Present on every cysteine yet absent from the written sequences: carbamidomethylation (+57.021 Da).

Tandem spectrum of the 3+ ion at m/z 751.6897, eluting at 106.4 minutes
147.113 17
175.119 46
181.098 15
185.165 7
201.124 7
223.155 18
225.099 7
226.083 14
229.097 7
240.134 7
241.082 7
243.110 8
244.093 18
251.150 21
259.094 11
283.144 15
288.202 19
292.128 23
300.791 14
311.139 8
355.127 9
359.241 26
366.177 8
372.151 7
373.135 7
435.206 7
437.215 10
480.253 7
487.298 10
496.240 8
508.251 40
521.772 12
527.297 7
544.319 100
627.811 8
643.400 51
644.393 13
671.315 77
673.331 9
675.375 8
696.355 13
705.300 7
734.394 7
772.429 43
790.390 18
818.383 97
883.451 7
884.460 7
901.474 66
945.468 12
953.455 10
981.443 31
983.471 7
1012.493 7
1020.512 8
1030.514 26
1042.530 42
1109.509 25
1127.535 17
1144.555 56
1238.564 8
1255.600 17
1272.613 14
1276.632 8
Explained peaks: 175.119 y1 | 288.202 y2 | 359.241 y3 | 487.298 y4 | 544.319 y5 | 772.429 y7 | 901.474 y8 | 1030.514 y9 | 1144.555 y10 | 1272.613 y11 | 251.150 b2 | 366.177 b3 | 437.215 b4 | 508.251 b5 | 671.315 b6 | 818.383 b7 | 981.443 b8 | 1109.509 b9 | 527.297 y5-NH3 | 1127.535 y10-NH3 | 1255.600 y11-NH3 | 627.811 y11-H2O++ | 223.155 a2 | 480.253 a5 | 790.390 a7 | 953.455 a8 | 226.083 int. NE-H2O | 241.082 int. EE-H2O | 243.110 int. QN | 244.093 int. NE | 259.094 int. EE | 283.144 int. YF-CO | 292.128 int. YQ | 311.139 int. YF | 355.127 int. NEE-H2O | 372.151 int. QNE | 373.135 int. NEE
What it could be:
1. HIDAAYFYQNEEEVGQALR, 0.99
Mods: none; Molecular formula: C100H145N27O33; Explained intensity: 75%; Backbone bonds with an ion: 16 of 18

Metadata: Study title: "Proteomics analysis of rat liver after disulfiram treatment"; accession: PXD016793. The sample was sourced from Rattus norvegicus. Sample conditions: strain: Sprague-Dawley; material: liver; treatment: disulfiram; dose: 100 mg/kg body weight; medium: standard diet; time: 12 weeks. The proteins underwent trypsin digestion. Fragmentation by HCD; spectra measured on Q Exactive.